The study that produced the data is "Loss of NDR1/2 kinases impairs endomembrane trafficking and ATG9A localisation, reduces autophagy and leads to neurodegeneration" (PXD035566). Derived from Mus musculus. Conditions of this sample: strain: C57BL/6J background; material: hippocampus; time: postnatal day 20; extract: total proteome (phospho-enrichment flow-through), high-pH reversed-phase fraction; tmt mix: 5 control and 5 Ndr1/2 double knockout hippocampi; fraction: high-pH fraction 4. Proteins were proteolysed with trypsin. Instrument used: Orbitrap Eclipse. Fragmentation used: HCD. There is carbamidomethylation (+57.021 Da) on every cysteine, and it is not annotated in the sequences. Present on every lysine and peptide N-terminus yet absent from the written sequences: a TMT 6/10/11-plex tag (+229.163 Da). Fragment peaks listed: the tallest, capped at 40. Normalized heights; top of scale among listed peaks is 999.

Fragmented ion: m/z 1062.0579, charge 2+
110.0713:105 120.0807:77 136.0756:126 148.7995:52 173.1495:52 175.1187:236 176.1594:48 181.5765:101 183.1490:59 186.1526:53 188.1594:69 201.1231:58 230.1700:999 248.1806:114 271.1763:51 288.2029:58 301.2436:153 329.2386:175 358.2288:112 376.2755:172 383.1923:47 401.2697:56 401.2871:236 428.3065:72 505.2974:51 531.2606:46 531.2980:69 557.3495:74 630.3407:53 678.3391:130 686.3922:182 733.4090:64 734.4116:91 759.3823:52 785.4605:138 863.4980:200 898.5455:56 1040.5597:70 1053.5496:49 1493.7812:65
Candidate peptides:
#1 VVEEVLTPLGDCFM[+15.9949]LR | 99%
Mods: oxidation on M14 | Molecular formula: C91[13C]4H156N21[15N]O28S2 | Monoisotopic mass: 2122.1005 Da | Precursor mass error: +0.3 ppm | Intensity explained: 53% | Bond coverage: 8 of 15 | Species: Mus musculus | Measured neutral mass: 2122.101 Da
What each peak is: 120.0807 (immonium F) | 175.1187 (y1) | 230.1700 (intact tag) | 271.1763 (y2-17) | 288.2029 (y2) | 301.2436 (a1) | 329.2386 (b1) | 383.1923 (internal-PLGD) | 428.3065 (b2) | 557.3495 (b3) | 678.3391 (y5-64) | 686.3922 (b4) | 785.4605 (b5) | 898.5455 (b6) | 1053.5496 (prec-17(2+))